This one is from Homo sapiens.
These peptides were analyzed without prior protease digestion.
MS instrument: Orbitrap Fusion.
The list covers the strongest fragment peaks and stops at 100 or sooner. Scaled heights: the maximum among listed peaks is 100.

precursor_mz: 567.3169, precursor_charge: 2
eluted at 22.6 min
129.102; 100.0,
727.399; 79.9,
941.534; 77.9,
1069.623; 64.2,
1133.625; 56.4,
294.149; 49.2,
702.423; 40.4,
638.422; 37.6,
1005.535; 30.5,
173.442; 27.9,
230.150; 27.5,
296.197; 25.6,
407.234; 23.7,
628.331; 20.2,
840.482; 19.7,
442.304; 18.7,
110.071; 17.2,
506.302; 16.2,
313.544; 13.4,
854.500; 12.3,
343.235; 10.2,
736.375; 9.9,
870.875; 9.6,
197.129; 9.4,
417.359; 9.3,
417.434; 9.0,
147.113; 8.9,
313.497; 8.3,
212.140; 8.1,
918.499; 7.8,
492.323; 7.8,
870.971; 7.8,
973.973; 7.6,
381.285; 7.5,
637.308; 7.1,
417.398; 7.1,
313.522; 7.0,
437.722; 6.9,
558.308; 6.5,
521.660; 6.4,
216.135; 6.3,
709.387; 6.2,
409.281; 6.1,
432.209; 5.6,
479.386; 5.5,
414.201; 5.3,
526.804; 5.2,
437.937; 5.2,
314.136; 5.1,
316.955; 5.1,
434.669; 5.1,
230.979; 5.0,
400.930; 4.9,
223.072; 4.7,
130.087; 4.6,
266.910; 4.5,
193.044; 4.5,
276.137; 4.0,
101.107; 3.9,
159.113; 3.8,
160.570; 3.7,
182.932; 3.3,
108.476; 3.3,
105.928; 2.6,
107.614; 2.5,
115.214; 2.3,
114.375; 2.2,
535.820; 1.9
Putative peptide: KSSEPVVIM(ox)K [very strong]
PTMs: oxidation on M9
Formula: C49H88N12O16S
Calculated mass: 1132.6162 Da
Error: +2.7 ppm
Backbone bonds with an ion: 7 of 9
Taxon: Homo sapiens
Residues whose order the peaks leave open: S3-E4, P5-V6
Peak assignments: a1 = 101.107, y1-H2O = 129.102, y1-NH3 = 130.087, y1 = 147.113, b2 = 216.135, y2-CH4SO = 230.150, y2-H2O = 276.137, y2 = 294.149, internal PVV = 296.197, internal SEP = 314.136, y3-CH4SO = 343.235, y3 = 407.234, internal PVVI = 409.281, b4-H2O = 414.201, b4 = 432.209, y4-CH4SO = 442.304, y4 = 506.302, prec-H2O++ = 558.308, b6 = 628.331, y6-CH4SO = 638.422, y6 = 702.423, b7-H2O = 709.387, b7 = 727.399, b8 = 840.482, y8-CH4SO = 854.500, y8 = 918.499, y9-CH4SO = 941.534, y9 = 1005.535, prec = 1133.625